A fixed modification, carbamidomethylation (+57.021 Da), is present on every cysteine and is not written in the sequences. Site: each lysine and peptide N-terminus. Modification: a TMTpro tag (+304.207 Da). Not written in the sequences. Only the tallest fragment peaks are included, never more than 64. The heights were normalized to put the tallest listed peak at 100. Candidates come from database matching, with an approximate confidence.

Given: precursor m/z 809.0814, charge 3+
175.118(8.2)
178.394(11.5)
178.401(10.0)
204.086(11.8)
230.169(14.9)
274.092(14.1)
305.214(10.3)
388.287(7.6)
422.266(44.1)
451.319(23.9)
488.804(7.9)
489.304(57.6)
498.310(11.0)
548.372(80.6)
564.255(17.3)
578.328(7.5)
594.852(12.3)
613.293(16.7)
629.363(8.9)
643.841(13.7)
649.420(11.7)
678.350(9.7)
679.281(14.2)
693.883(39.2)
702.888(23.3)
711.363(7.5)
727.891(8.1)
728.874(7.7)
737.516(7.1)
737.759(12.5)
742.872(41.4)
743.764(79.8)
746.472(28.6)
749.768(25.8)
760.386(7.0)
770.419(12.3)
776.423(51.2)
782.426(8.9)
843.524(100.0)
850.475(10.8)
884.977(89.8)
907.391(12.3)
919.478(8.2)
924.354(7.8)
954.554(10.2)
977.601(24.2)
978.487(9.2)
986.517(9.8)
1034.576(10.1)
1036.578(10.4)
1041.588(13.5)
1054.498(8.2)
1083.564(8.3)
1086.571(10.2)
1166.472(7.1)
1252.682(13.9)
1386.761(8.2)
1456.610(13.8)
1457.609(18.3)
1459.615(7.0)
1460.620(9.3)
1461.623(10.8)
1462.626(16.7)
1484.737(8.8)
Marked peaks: 451.319: y1 +K, 548.372: y2 +P, 649.420: y3 +T, 746.472: y4 +P, 843.524: y5 +P, 422.266: y5++, 737.516: b1 +K, 643.841: b6++, 954.554: y6-H2O, 1041.588: y7-H3PO4, 1252.682: y9-H3PO4, 977.601: b4-H3PO4, 489.304: b4-H3PO4++, 594.852: b6-H3PO4++, 678.350: b7-H3PO4++, 1484.737: b8-H3PO4, 742.872: b8-H3PO4++, 776.423: parent-H3PO4+++, 305.214: intact tag
Suggested sequence: KGNS[Phospho]PNS[Phospho]EPPTPK 0.99
Modified residues: phosphorylation on S4 and phosphorylation on S7 | Calculated mass: 2424.2273 Da | Matched intensity: 45% | Bond coverage: 7 of 12 | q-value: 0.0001 | Species: Homo sapiens

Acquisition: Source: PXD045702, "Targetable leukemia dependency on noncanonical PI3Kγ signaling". Biological source: Homo sapiens. Conditions of this sample: extract: phosphopeptide enrichment (Fe-NTA). For digestion, trypsin was used. MS instrument: Orbitrap Fusion Lumos | fragmentation: HCD.